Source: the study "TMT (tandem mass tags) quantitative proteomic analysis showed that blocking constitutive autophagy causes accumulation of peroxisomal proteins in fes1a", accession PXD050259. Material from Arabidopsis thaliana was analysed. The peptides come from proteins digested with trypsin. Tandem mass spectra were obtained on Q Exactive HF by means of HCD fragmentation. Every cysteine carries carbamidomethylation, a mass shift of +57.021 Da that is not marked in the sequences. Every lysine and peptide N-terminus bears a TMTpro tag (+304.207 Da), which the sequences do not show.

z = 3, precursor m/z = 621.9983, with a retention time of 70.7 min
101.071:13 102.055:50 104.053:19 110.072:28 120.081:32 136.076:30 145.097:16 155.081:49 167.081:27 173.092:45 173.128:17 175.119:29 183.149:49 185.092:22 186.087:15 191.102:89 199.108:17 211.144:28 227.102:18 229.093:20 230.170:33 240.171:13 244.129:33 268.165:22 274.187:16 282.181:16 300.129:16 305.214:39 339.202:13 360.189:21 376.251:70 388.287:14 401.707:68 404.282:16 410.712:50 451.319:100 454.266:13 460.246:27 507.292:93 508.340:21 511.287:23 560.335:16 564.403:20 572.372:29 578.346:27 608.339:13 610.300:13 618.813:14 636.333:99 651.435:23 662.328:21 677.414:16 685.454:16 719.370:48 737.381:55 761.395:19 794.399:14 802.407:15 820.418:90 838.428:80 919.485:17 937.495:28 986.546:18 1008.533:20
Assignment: AMETTVANNVGPLATA
Reliability: firm
Chemical formula: C73[13C]7H135N19[15N]2O27S
Calculated mass: 1862.9733 Da
Matched intensity: 57%
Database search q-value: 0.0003
Protein match: 1-aminocyclopropane-1-carboxylate oxidase 4 (ACO4, Q06588)
Precursor neutral mass: 1862.973 Da
Assigned peaks: 102.055 (immonium E), 104.053 (immonium M), 155.081 (int(GP)), 173.092 (y2-H2O), 183.149 (int(PL-CO)), 186.087 (int(AN)), 191.102 (y2), 211.144 (int(PL)), 229.093 (int(NN)), 244.129 (y3-H2O), 268.165 (int(GPL)), 282.181 (int(PLA)), 300.129 (int(ANN)), 305.214 (whole tag), 339.202 (int(GPLA)), 376.251 (b1), 454.266 (y5-H2O), 507.292 (b2), 511.287 (y6-H2O), 608.339 (a3), 636.333 (b3), 719.370 (b4-H2O), 737.381 (b4), 820.418 (b5-H2O), 838.428 (b5), 919.485 (b6-H2O), 937.495 (b6), 1008.533 (b7)